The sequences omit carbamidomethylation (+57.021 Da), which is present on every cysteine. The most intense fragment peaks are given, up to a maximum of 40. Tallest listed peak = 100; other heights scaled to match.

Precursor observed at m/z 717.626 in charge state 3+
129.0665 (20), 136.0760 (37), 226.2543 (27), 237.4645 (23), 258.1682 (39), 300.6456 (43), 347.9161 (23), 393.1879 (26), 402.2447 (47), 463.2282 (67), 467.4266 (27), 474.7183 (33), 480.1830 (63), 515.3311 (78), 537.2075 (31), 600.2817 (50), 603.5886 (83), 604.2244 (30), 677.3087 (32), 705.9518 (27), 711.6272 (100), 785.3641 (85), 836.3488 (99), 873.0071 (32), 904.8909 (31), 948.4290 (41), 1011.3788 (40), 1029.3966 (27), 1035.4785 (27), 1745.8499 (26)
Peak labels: 463.23 (y5) | 600.28 (y6 +H) | 300.65 (y6(2+)) | 785.36 (y8 +GQ) | 393.19 (y8(2+)) | 948.43 (y9 +Y) | 474.72 (y9(2+)) | 1035.48 (y10 +S) | 836.35 (y18(2+)) | 904.89 (y19(2+) +H) | 603.59 (y19(3+)) | 480.18 (b4) | 537.21 (b5 +G) | 1029.40 (b11) | 1011.38 (b11-H2O) | 711.63 (prec-H2O(3+)) | 136.08 (imm(Y))
Putative IDs:
#1 [Formyl]-GEQHGSSSGSSSSYGQHGSGSR: 0.40

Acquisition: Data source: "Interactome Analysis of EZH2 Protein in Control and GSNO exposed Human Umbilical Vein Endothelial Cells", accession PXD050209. organism=Homo sapiens. Conditions of this sample: strain: HUVEC; material: endothelial cell lysate; extract: EZH2 immunoprecipitate; treatment: GSNO; dose: 100 µM. enzyme=trypsin. MS instrument: Orbitrap Exploris 240 | fragmentation: HCD.